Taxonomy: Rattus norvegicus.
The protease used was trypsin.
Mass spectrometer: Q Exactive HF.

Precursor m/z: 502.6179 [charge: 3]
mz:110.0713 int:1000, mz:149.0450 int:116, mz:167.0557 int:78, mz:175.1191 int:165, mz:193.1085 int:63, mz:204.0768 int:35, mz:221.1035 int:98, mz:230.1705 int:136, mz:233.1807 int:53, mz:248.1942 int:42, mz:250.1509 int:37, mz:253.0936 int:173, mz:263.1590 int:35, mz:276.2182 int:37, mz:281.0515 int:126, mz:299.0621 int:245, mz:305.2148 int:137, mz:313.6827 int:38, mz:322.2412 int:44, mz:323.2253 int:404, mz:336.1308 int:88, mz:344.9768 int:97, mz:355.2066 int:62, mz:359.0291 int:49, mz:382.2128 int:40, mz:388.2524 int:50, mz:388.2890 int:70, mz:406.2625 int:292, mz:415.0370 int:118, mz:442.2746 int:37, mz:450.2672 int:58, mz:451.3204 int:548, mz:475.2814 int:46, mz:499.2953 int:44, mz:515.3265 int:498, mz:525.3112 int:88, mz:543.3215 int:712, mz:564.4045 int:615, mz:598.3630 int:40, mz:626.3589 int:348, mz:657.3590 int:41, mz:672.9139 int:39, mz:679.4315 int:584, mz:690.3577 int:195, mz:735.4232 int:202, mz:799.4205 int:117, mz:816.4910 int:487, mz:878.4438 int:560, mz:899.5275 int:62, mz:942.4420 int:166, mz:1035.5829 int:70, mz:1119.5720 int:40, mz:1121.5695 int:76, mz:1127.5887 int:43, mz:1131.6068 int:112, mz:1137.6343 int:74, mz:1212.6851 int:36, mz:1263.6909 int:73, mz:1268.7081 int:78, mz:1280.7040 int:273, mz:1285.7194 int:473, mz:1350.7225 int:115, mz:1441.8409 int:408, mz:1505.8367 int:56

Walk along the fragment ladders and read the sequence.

Precursor m/z 502.6179, charge 3+, neutral mass 1504.832 Da.

From the C-terminus, the y series, with water plus one proton (19.018) as its origin:
y1 451.3204: +432.3026 = K(+304.21)
y2 564.4045: +113.0841 = L/I
y3 679.4315: +115.0270 = D
y4 816.4910: +137.0595 = H
The gap from the last y ion to the whole peptide (MH+) is 689.35, which corresponds to an open gap

The b-ion series, read from the N-terminus, with a start of 1.007 (one proton):
b1 406.2625: +405.2552 = T with the terminal +304.21
b2 543.3215: +137.0590 = H
b3 690.3577: +147.0362 = M(+15.99)
b5 942.4420: +252.0843 = a gap (could be D + H, in either order)
Subtract the last b ion from the whole peptide (MH+, less water): 545.39 = a gap (could be K(+304.21) + L/I, in either order)

The sequence assigned to this spectrum is [+304.2071]-THM[+15.9949]HDLK[+304.2071], and its computed mass is 1504.832 Da. The mass differences alone cannot distinguish L from I.

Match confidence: 0.99
Annotated peaks:
451.3204: y(1)
564.4045: y(2)
679.4315: y(3)
816.4910: y(4)
406.2625: b(1)
543.3215: b(2)
690.3577: b(3)
942.4420: b(5)
899.5275: y(5)-64
525.3112: b(2)-18
263.1590: b(2)-18^2+
626.3589: b(3)-64
878.4438: b(5)-64
515.3265: a(2)
1505.8367: precursor
253.0936: internal-HD
110.0713: imm H
305.2148: tag ion